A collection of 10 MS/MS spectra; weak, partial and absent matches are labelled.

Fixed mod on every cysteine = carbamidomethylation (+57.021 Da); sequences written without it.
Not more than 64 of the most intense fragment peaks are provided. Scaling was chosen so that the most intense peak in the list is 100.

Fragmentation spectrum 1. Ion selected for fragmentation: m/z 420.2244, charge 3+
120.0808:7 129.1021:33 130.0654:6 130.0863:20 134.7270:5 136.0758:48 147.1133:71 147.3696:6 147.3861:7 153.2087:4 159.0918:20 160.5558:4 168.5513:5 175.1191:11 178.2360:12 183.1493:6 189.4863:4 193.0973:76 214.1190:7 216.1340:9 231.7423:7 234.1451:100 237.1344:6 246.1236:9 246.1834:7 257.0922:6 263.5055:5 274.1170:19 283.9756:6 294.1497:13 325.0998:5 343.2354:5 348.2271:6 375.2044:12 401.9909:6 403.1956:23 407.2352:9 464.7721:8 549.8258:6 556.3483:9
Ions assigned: -
Suggested sequence: no confident match
Neutral mass: 1257.651 Da

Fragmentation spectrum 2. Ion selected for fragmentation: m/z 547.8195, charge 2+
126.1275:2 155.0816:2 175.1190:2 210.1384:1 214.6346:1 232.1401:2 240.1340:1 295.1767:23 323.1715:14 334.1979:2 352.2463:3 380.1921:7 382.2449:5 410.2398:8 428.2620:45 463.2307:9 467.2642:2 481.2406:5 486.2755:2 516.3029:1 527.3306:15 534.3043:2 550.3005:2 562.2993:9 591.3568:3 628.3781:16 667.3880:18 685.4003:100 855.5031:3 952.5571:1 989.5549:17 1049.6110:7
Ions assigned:
y5 628.3781
y7 855.5031
b5 467.2642
y1 175.1190
b3 240.1340
y8 952.5571
Suggested sequence: AAPINLDKPR - 65%; alternatively another sequence or form - 35%
Neutral mass: 1093.624 Da

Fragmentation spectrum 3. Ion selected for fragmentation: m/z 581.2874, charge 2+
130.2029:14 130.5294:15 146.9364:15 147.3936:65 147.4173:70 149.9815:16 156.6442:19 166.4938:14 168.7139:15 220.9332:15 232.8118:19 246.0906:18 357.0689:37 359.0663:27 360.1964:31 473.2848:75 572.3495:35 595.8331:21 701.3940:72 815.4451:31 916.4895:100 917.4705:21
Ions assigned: -
Suggested sequence: no peptide assigned
Neutral mass: 1160.560 Da

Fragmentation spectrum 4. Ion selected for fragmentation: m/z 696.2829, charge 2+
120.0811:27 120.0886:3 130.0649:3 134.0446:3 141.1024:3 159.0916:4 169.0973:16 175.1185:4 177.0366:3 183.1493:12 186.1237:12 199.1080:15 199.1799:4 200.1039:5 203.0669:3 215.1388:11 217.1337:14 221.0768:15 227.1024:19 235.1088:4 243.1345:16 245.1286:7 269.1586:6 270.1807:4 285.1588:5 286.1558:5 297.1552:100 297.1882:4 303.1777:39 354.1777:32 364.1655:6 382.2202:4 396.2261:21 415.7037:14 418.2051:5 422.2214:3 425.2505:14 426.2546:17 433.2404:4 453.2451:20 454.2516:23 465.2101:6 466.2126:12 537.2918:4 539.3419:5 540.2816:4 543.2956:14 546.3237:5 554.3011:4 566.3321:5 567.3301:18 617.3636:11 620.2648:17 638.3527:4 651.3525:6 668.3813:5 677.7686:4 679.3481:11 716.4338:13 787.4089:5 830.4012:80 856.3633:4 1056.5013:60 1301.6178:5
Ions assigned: -
Suggested sequence: no reliable match
Neutral mass: 1390.551 Da

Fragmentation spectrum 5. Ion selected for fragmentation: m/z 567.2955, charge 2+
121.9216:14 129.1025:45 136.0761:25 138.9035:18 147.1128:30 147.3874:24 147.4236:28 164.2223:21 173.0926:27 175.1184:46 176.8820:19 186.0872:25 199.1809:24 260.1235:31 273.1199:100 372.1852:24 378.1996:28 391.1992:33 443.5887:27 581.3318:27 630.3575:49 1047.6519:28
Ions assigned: -
Suggested sequence: unassigned
Neutral mass: 1132.576 Da

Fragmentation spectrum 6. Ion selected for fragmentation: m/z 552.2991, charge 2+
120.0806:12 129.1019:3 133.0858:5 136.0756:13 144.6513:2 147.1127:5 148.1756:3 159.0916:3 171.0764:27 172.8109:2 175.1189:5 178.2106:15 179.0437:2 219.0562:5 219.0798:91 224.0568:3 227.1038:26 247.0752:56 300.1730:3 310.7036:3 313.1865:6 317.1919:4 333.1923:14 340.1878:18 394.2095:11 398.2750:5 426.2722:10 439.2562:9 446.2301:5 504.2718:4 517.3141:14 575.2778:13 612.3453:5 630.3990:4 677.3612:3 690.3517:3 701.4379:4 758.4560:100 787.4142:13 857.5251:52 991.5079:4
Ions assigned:
y7 758.4560
a2 219.0798
b2 247.0752
y8 857.5251
y4 517.3141
y2 333.1923
GALA internal 313.1865
y1 147.1127
y6 701.4379
y5 630.3990
LW internal 300.1730
imm(W) 159.0916
y1-H2O 129.1019
Suggested sequence: DMVGALALWK - 99%
Calculated mass: 1102.5845 Da | Cleavages seen: 7 of 9 | Neutral mass: 1102.584 Da

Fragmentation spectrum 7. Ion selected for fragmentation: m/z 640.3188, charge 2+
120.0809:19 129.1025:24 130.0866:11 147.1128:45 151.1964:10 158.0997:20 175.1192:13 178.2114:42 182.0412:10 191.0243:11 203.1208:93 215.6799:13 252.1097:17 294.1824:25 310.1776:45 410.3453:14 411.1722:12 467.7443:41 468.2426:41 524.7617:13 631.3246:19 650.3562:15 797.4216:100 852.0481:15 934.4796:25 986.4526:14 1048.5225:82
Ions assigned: -
Suggested sequence: no confident match
Neutral mass: 1278.623 Da

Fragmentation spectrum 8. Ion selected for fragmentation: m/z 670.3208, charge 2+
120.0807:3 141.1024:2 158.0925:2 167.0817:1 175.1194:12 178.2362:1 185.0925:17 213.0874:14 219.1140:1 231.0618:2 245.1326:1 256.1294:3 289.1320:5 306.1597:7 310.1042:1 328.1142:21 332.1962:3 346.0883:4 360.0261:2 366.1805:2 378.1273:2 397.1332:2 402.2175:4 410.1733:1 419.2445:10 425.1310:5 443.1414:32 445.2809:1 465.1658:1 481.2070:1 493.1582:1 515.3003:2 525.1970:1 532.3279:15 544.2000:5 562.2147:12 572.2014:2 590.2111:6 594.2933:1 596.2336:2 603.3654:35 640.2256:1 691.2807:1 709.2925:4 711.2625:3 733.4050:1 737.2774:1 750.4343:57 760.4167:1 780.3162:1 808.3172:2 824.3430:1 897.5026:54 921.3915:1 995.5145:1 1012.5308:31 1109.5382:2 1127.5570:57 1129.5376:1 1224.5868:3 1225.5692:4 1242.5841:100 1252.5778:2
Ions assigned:
y5 603.3654
y4 532.3279
y1 175.1194
y3 419.2445
y2 306.1597
y2-NH3 289.1320
y3-NH3 402.2175
imm(F) 120.0807
b7 808.3172
y1-NH3 158.0925
y4-NH3 515.3003
b6 737.2774
b2 219.1140
Suggested sequence: AFEEMEAIIMR - 80%; alternatively another sequence or form - 20%
Neutral mass: 1338.627 Da

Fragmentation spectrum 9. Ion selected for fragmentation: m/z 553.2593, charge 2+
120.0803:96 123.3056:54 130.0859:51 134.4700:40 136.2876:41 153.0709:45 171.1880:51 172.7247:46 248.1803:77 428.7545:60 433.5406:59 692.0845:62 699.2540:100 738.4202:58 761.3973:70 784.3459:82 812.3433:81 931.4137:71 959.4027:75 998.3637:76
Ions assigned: -
Suggested sequence: no confident match
Neutral mass: 1104.504 Da

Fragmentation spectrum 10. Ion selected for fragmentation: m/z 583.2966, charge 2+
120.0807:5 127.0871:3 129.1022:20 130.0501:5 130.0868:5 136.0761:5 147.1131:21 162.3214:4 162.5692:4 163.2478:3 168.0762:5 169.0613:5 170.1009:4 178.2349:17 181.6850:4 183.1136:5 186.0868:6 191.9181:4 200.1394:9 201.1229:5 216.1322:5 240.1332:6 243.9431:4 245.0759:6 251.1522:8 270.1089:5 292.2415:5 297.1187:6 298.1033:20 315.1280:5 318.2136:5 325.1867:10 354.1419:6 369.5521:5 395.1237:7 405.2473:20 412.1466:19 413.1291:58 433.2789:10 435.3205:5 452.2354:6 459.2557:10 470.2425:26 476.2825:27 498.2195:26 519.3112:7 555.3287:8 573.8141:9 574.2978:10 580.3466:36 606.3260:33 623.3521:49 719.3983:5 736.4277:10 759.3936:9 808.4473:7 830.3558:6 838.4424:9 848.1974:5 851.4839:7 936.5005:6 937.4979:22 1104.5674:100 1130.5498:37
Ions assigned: -
Suggested sequence: unassigned
Neutral mass: 1164.579 Da

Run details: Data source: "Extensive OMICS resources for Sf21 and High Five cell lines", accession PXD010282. The study covers Spodoptera frugiperda and Trichoplusia ni. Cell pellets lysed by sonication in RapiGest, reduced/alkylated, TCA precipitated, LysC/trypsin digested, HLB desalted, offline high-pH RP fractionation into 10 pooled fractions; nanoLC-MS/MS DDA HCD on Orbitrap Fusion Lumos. Enzymatic digestion was performed using trypsin. Processing: isotope clusters collapsed and converted to charge 1; other peaks left as measured.